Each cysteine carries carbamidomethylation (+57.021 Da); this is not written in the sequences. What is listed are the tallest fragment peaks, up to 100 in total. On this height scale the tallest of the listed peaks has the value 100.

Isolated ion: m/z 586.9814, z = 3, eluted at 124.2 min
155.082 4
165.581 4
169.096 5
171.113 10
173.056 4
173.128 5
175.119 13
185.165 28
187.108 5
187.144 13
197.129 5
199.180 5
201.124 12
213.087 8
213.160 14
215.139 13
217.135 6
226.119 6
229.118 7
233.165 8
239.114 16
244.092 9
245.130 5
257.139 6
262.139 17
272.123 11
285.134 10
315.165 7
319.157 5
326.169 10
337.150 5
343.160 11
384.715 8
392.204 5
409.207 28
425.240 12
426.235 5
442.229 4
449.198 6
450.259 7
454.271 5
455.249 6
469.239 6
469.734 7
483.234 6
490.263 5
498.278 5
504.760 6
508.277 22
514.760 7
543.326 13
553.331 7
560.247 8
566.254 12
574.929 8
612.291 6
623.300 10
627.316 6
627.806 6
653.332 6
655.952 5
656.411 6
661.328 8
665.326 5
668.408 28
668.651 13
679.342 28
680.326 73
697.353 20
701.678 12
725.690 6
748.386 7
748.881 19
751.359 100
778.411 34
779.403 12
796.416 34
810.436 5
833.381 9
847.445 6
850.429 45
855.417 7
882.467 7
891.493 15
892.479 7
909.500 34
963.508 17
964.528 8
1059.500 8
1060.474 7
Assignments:
m/z 171.113: int VA
m/z 173.056: int GD
m/z 185.165: int LV-CO
m/z 201.124: int DL-CO
m/z 213.087: int PD
m/z 213.160: int LV
m/z 226.119: b4-H2O^2+
m/z 229.118: int DL
m/z 244.092: b2
m/z 262.139: y2
m/z 272.123: int GDV
m/z 326.169: int PDL
m/z 343.160: int VAGD
m/z 409.207: y3
m/z 425.240: int PDLV
m/z 455.249: b8^2+
m/z 469.239: b4
m/z 490.263: y4-H2O
m/z 508.277: y4
m/z 566.254: b5-H2O
m/z 623.300: y5
m/z 679.342: b6-H2O
m/z 680.326: y6
m/z 697.353: b6
m/z 751.359: y7
m/z 778.411: b7-H2O
m/z 796.416: b7
m/z 850.429: y8
m/z 891.493: b8-H2O
m/z 892.479: b8-NH3
m/z 909.500: b8
m/z 963.508: y9
Peptide call: ENKPDLVLVAGDVFDK
Assignment confidence: high, 99%
PTMs: none
Monoisotopic mass: 1757.9200 Da
Error: +1.4 ppm
Intensity explained: 59%
Backbone bonds with an ion: 11 of 15
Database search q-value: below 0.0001
Protein's organism: Aquifex aeolicus

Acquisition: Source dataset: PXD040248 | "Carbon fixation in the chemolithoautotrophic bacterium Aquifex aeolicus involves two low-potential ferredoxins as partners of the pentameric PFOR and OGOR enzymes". Sample organism: Aquifex aeolicus. The sample: strain: VF5; material: cells; medium: SME mineral medium with H2/CO2 and thiosulfate; time: late exponential phase; extract: soluble fraction. Enzyme: trypsin. MS instrument: Q Exactive | fragmentation: HCD.